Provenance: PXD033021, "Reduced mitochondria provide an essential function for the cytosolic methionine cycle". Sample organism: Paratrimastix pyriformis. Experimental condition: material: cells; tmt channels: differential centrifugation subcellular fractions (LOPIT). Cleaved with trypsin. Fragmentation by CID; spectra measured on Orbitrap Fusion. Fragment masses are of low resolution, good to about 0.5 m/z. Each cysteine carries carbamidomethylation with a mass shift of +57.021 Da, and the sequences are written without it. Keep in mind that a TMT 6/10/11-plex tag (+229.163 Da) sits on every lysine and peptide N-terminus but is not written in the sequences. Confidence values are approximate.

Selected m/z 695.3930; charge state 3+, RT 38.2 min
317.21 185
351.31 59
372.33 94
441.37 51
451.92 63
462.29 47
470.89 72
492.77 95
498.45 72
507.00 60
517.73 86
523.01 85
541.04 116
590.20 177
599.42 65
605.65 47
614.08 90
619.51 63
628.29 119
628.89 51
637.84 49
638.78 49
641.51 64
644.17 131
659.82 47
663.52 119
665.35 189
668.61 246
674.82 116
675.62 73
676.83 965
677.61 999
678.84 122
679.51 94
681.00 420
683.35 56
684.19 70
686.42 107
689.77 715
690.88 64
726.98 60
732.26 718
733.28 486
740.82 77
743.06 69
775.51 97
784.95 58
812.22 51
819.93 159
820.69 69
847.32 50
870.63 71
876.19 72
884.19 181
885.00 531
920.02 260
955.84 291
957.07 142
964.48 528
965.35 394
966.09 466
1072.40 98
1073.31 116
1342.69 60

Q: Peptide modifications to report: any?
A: The answer is no.

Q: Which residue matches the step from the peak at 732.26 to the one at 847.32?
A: The interval measures 115.06 and matches aspartate (D), residue mass 115.03.

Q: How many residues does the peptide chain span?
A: Residues: 17.

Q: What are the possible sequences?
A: KRPTAPGADGASAEAAR [0.99]

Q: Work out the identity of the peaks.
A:
* 317.21 = y3
* 372.33 = b2++
* 507.00 = b5++
* 590.20 = b14+++
* 614.08 = y14-H2O++ or b15+++
* 619.51 = b8++
* 676.83 = b9++
* 689.77 = prec-H2O+++
* 732.26 = y8
* 775.51 = b12-H2O++
* 819.93 = b13++
* 847.32 = y9
* 920.02 = b15++
* 955.84 = b16++
* 1072.40 = y12

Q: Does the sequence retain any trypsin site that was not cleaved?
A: The sequence shows 1: after K1.

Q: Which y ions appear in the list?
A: y3, y8, y9 and y12.

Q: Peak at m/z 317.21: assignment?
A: The peak at m/z 317.21 is the ion y3, which here means the last 3 residues (AAR), charge 1+.

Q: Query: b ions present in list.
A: b2, b5, b8, b9, b13, b14, b15 and b16.